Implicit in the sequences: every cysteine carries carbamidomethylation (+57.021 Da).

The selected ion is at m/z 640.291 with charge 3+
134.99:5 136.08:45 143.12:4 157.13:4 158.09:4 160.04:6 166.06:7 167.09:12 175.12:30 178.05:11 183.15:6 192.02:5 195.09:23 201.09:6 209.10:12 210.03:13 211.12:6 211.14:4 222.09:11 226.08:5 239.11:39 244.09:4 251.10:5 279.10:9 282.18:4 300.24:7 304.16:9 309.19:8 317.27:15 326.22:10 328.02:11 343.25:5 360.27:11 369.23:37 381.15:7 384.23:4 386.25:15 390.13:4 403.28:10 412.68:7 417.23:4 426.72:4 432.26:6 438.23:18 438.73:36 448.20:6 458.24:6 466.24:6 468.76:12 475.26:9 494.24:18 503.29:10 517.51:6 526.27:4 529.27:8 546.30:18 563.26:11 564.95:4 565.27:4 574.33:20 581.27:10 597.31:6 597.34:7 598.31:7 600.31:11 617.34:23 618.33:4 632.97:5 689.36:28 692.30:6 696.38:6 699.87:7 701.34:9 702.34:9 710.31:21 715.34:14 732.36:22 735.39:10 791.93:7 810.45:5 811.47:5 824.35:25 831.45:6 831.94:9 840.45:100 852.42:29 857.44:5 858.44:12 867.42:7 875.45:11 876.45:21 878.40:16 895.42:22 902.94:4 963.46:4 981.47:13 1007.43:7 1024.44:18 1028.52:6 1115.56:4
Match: AHGDLSENAEYDAAK(carb)ER
Confidence in the match: very likely
Molecular formula: C78H119N25O32
Calculated mass: 1917.8453 Da
Intensity explained: 30%
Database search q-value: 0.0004
Measured neutral mass: 1917.851 Da
Ion assignments: 175.12 (y1); 304.16 (y2); 475.26 (y3); 546.30 (y4); 617.34 (y5); 732.36 (y6); 209.10 (b2); 381.15 (b4); 494.24 (b5); 581.27 (b6); 710.31 (b7); 824.35 (b8); 412.68 (b8++); 448.20 (b9++); 1024.44 (b10); 158.09 (y1-NH3); 458.24 (y3-NH3); 529.27 (y4-NH3); 600.31 (y5-NH3); 715.34 (y6-NH3); 878.40 (y7-NH3); 563.26 (b6-H2O); 692.30 (b7-H2O); 466.24 (a5); 136.08 (imm(Y))

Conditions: The sample comes from Candidatus Nitrospira inopinata. The protease here was trypsin. The instrument was Q Exactive HF, and the fragmentation method was HCD.